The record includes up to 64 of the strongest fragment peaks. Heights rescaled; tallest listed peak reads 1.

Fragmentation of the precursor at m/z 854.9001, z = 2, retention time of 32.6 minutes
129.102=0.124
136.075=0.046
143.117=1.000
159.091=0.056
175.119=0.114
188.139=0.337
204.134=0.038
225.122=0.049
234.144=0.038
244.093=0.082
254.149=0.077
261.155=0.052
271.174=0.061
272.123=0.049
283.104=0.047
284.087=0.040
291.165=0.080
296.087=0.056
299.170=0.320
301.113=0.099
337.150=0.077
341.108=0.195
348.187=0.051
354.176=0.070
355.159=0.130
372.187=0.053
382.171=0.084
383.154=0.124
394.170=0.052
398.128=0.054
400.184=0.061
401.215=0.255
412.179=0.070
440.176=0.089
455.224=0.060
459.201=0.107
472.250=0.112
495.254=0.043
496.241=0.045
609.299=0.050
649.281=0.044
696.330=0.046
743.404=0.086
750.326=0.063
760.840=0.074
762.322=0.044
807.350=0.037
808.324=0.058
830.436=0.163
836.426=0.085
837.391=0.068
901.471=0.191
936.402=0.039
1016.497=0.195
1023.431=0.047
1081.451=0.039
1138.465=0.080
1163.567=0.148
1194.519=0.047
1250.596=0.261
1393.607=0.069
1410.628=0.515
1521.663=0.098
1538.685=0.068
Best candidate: (+57.02)-IQC(+57.02)SFDASGTLAPER
Match confidence: fairly confident, 85%
Alternatives: anything else (doubtful, 15%)
Mods: carbamidomethylation on the N-terminus and carbamidomethylation on C3
Calculated monoisotopic mass: 1707.7886 Da
Share of listed intensity explained: 56%
Backbone bonds with an ion: 11 of 14
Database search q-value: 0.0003
Precursor neutral mass: 1707.786 Da
Stretches of unproven order: G9-L11, P13-E14
Ion assignments: a1 143.117, y1 175.119, a2 271.174, b2 299.170, y3 401.215, y4-17 455.224, b3 459.201, y4 472.250, y7 743.404, y14-18(2+) 760.840, b6 808.324, y8 830.436, y9 901.471, y10 1016.497, y11 1163.567, y12 1250.596, y13-17 1393.607, y13 1410.628, y14-17 1521.663, y14 1538.685

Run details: Proteolytic enzyme: trypsin. Spectra were recorded on Q Exactive using HCD fragmentation.